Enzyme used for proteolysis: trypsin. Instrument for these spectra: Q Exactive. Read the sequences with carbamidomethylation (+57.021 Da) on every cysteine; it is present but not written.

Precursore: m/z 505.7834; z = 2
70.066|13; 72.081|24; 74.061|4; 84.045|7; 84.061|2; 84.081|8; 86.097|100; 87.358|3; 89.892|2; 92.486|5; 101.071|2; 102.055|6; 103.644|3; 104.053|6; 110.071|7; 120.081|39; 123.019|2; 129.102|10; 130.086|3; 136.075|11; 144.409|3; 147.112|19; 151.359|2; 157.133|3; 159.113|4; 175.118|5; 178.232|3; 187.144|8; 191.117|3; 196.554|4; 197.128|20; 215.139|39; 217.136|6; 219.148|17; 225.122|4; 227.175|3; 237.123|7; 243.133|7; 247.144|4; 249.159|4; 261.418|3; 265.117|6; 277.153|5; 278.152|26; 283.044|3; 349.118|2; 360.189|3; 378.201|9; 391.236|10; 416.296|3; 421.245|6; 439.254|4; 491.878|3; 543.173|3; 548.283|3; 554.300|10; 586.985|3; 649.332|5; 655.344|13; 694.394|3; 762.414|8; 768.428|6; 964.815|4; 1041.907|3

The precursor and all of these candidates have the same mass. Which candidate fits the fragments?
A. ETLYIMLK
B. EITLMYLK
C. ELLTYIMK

Which one? C, ELLTYIMK. b and y ions matched to peaks: 2 for A, 4 for B and 7 for C.

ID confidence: very strong
Peak assignments: 74.061 (immonium T); 84.045 (immonium E-H2O); 84.081 (immonium K-NH3); 86.097 (immonium L/I); 102.055 (a1); 104.053 (immonium M); 129.102 (y1-H2O); 130.086 (y1-NH3); 136.075 (immonium Y); 147.112 (y1); 215.139 (a2); 225.122 (b2-H2O); 227.175 (internal LL); 237.123 (internal TY-CO); 243.133 (b2); 249.159 (internal YI-CO); 265.117 (internal TY); 277.153 (internal YI); 278.152 (y2); 360.189 (internal LTY-H2O); 378.201 (internal LTY); 391.236 (y3); 439.254 (b4-H2O); 554.300 (y4); 655.344 (y5); 768.428 (y6)